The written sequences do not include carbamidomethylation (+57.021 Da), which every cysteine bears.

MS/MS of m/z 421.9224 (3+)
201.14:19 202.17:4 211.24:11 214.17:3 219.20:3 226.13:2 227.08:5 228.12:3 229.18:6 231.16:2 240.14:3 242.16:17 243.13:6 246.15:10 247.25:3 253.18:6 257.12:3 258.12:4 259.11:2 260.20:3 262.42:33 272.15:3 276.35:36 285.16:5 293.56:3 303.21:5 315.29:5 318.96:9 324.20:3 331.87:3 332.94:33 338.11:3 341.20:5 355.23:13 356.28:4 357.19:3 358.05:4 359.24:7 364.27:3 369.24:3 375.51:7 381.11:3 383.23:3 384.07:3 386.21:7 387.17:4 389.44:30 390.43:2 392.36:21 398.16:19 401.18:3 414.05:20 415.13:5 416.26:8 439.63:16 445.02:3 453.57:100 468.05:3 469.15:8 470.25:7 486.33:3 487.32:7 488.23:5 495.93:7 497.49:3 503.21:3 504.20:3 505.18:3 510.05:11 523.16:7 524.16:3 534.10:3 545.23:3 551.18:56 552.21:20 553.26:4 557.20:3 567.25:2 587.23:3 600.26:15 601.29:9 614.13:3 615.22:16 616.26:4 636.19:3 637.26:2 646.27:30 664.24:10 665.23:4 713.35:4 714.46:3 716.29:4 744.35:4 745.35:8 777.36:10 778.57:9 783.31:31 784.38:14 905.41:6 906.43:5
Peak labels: 246.15 y2 +VK, 359.24 y3 +I, 487.32 y4 +Q, 600.26 y5 +L, 713.35 y6 +I, 285.16 b2 +RQ, 414.05 b3 +E, 551.18 b4 +H, 276.35 b4++, 664.24 b5 +I, 332.94 b5++, 777.36 b6 +L, 389.44 b6++, 905.41 b7 +Q, 453.57 b7++, 510.05 b8++ +I, 469.15 y4-H2O, 646.27 b5-H2O, 257.12 a2, 415.13 b3 isotope, 552.21 b4 isotope, 665.23 b5 isotope
Proposed peptides:
#1 RQEHILQIVK (confidence 99%)
Modifications: none | Formula: C56H98N18O15 | Calculated mass: 1262.7459 Da | Explained intensity: 47% | Cleavages seen: 7 of 9 | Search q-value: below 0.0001 | Observed mass: 1262.745 Da

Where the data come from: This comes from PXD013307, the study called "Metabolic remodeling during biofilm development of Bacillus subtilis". The analysed material came from Bacillus subtilis subsp. subtilis NCIB 3610 = ATCC 6051 = DSM 10. Protease used: trypsin. Precursor fragmentation: HCD. The fragment scans are low resolution (about ±0.5 m/z).